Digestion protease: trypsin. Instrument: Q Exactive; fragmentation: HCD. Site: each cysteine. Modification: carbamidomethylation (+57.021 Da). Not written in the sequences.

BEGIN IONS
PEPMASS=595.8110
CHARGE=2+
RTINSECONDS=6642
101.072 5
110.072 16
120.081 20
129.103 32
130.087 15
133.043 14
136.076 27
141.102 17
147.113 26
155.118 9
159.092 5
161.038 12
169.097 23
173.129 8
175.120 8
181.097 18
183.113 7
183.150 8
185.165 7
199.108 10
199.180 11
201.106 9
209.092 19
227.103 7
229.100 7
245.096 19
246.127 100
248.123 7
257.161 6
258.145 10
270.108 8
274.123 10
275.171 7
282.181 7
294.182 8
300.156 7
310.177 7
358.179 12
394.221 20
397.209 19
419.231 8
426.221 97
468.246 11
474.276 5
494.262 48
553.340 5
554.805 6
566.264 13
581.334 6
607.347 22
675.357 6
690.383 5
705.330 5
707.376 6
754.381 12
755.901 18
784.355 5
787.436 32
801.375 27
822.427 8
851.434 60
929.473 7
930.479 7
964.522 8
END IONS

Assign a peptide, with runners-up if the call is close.
EPLPM(ox)LPSYK
Match confidence: almost certain, 99%

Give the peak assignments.
426.221	y7^2+
851.434	y7
494.262	y4
129.103	y1-18
787.436	y7-64
136.076	imm. Y
147.113	y1
607.347	y5
394.221	y7-64^2+
209.092	b2-18
397.209	y3
130.087	y1-17
566.264	b5-18
358.179	internal LPM(ox)
754.381	y6
199.108	a2
964.522	y8
419.231	b4-18
310.177	y2
227.103	b2
705.330	internal PM(ox)LPSY
690.383	y6-64

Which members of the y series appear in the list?
y1, y2, y3, y4, y5, y6, y7 and y8.

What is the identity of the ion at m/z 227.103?
The identity of the m/z 227.103 peak is b2: the first 2 residues (EP), charge 1+.

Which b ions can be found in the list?
b2.

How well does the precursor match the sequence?
We calculate m/z 595.8099, so the error is +1.8 ppm.